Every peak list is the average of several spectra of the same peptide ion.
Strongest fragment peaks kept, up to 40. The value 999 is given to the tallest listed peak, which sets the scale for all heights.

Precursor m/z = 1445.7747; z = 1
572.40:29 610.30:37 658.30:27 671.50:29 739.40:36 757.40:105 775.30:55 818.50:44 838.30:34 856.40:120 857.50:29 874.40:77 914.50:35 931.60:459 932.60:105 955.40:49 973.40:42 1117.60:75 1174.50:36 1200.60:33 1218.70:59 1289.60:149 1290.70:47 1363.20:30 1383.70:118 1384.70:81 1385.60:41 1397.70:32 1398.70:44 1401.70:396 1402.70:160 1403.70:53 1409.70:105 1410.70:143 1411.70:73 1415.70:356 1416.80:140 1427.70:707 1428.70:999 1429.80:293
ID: VGATGEIFVVNSPR
P(correct): 99%
Next best: none
Formula: C64H104N18O20; Share of listed intensity explained: 52%; Bonds covered: 4 of 13; Source protein: Vitellogenin-2 (VTG2, P02845); Taxon: Gallus gallus
Peak annotations:
* 818.50 = y7
* 931.60 = y8
* 1117.60 = y10
* 1289.60 = y12
* 610.30 = b7-18
* 757.40 = b8-18
* 856.40 = b9-18
* 1427.70 = parent-18
* 1428.70 = parent-17
* 857.50 = b9-18 13C
* 932.60 = y8 13C
* 1290.70 = y12 13C

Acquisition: The analysed material came from Gallus gallus. Acquired with CID fragmentation. Expect fragment mass errors of up to 0.5 m/z.